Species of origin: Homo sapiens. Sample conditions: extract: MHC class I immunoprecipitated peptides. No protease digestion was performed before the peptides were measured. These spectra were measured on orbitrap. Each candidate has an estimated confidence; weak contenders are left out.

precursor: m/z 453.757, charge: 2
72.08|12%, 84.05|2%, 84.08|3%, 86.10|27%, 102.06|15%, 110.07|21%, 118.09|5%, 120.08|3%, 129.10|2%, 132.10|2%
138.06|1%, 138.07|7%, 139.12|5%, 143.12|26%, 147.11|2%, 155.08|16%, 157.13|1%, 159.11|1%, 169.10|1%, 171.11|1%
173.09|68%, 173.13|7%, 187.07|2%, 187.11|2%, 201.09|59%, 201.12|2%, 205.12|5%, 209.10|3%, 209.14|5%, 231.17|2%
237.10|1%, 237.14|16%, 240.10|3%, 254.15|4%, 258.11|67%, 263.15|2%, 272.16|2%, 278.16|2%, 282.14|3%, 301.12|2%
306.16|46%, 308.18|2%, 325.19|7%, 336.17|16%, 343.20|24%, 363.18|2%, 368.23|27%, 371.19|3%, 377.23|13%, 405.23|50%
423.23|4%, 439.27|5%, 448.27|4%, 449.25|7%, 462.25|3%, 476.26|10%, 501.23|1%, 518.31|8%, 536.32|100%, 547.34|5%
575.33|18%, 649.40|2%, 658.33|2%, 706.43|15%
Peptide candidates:
  AEGIPAHVI: 0.99
PTMs: none
Theoretical neutral mass: 905.4971 Da
Backbone bonds with an ion: 7 of 8
Source protein: Spermine oxidase (SMOX, Q9NWM0)
Position in protein: 247-255
Taxon: Homo sapiens
Neutral mass: 905.499 Da
Ions assigned: 72.08 (imm V), 84.05 (imm E-H2O), 86.10 (imm L/I), 102.06 (imm E), 110.07 (imm H), 132.10 (y1+), 143.12 (internal-GI-CO), 169.10 (internal-PA), 171.11 (internal-GI), 173.09 (a2+), 187.07 (internal-EG), 201.09 (b2+), 209.10 (internal-AH), 209.14 (internal-HV-CO), 231.17 (y2+), 237.14 (internal-HV), 240.10 (b3-H2O+), 258.11 (b3+), 306.16 (internal-PAH), 343.20 (a4+), 368.23 (y3+), 371.19 (b4+), 405.23 (internal-PAHV), 439.27 (y4+), 536.32 (y5+), 649.40 (y6+), 658.33 (b7-H2O+), 706.43 (y7+)